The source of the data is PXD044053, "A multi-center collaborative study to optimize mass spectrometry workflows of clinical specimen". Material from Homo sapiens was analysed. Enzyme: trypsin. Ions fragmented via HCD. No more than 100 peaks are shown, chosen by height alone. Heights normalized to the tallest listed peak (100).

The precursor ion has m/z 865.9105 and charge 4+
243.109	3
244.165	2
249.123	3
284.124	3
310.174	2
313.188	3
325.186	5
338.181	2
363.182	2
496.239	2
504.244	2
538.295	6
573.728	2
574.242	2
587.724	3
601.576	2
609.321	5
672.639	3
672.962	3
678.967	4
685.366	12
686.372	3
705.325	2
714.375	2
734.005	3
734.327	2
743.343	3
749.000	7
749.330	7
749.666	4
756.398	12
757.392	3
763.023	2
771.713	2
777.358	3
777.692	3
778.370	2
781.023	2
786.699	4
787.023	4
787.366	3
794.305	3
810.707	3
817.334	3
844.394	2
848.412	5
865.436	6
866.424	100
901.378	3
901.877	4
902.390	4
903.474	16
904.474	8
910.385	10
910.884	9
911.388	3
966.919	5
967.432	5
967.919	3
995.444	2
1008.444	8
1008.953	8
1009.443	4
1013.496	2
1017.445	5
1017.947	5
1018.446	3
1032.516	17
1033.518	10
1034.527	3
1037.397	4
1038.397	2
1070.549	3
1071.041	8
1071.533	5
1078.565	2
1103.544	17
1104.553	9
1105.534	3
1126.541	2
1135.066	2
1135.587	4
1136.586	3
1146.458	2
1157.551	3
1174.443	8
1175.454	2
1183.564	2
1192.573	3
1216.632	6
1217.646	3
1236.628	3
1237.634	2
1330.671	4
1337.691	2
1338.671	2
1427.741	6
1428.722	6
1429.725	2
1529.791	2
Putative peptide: TDTSHHDQDHPTFNK(cm)ITPNLAEFAFSLYR
Estimated confidence: fair
Close rivals: none close
Observed mass: 3459.613 Da
Fragment assignments: {"338.18": "y2", "538.30": "y4", "685.37": "y5", "756.40": "y6", "903.47": "y7", "1032.52": "y8", "1103.54": "y9", "1216.63": "y10", "1330.67": "y11", "1427.74": "y12", "714.38": "y12^2+", "794.31": "b7", "1037.40": "b9", "1174.44": "b10", "587.72": "b10^2+", "817.33": "b14^2+", "910.39": "b15^2+", "966.92": "b16^2+", "1017.45": "b17^2+", "749.00": "b19^3+", "786.70": "b20^3+", "1135.07": "y19-H2O^2+", "1135.59": "y19-NH3^2+", "901.38": "b15-H2O^2+", "901.88": "b15-NH3^2+", "1008.44": "b17-H2O^2+", "1146.46": "a10", "249.12": "internal TF", "325.19": "internal PNL", "686.37": "y5 M+1", "749.33": "b19^3+ M+1", "749.67": "b19^3+ M+2", "904.47": "y7 M+1", "910.88": "b15^2+ M+1", "911.39": "b15^2+ M+2", "1008.95": "b17-H2O^2+ M+1", "1017.95": "b17^2+ M+1", "1018.45": "b17^2+ M+2", "1033.52": "y8 M+1", "1034.53": "y8 M+2", "1038.40": "b9 M+1", "1104.55": "y9 M+1", "1175.45": "b10 M+1", "1217.65": "y10 M+1"}